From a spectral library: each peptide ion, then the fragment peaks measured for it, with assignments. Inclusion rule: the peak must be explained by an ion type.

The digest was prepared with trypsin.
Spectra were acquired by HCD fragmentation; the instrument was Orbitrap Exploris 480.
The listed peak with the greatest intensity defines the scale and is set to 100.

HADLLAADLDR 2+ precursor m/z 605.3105
175.12	64	y_1
181.11	53	a_2
209.10	97	b_2
306.12	17	b_3-H2O
324.13	31	b_3
403.23	38	y_3
409.21	10	a_4
437.21	20	b_4
589.29	14	y_5
596.30	18	prec-H2O²⁺
621.33	11	b_6
660.32	52	y_6
773.41	34	y_7
807.38	11	b_8
886.49	31	y_8
1001.52	100	y_9
1072.55	77	y_10
ID confidence: 0.90

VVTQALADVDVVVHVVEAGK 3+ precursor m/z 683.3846
129.10	17	y_1-H2O
147.11	16	y_1
171.15	100	a_2
199.14	60	b_2
230.11	71	TQ internal
275.17	21	y_3
301.15	52	TQA internal
400.22	15	VTQA internal
404.21	16	y_4
503.28	16	y_5
718.88	44	y_14²⁺
739.40	34	y_7
775.42	16	y_15²⁺
775.92	19	y_15²⁺ M+1
810.94	27	y_16²⁺
811.44	29	y_16²⁺ M+1
838.47	32	y_8
866.46	19	y_17-NH3²⁺
937.54	50	y_9
1036.59	16	y_10
1151.63	23	y_11
1436.75	32	y_14
ID confidence: 0.99